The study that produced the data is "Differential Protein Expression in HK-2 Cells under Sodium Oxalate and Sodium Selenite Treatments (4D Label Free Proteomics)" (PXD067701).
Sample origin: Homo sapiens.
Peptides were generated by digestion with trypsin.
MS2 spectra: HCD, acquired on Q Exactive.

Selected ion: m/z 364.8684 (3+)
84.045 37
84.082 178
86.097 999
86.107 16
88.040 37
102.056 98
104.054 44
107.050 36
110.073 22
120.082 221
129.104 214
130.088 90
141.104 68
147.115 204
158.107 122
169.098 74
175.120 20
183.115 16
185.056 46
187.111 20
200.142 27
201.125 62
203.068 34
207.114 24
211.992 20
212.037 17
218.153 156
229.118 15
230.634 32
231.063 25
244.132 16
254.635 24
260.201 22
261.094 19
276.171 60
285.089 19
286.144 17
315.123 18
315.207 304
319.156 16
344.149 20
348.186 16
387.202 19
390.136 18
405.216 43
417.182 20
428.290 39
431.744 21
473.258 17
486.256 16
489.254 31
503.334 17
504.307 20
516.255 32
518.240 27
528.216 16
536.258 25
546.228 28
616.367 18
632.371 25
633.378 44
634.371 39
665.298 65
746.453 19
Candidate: FKEMELPAK (firm)
Formula: C50H81N11O14S
Bonds covered: 8 of 8
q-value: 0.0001
Source protein: Plectin (PLEC, Q15149)
Protein positions: 461-469
Species: Homo sapiens
Measured neutral mass: 1091.583 Da
Stretches of unproven order: none
Ion assignments: 86.097 [imm. L/I]; 315.207 [y3]; 120.082 [imm. F]; 129.104 [y1-H2O]; 147.115 [y1]; 84.082 [imm. K-NH3]; 218.153 [y2]; 158.107 [y3^2]; 102.056 [imm. E]; 130.088 [y1-NH3]; 169.098 [int. PA]; 141.104 [int. PA-CO]; 665.298 [b5]; 201.125 [y2-NH3]; 276.171 [b2]; 104.054 [imm. M]; 405.216 [b3]; 428.290 [y4]; 84.045 [imm. E-H2O]; 518.240 [b4-H2O]; 200.142 [y2-H2O]; 536.258 [b4]; 387.202 [b3-H2O]; 261.094 [int. EM]; 390.136 [int. EME]; 473.258 [y8^2]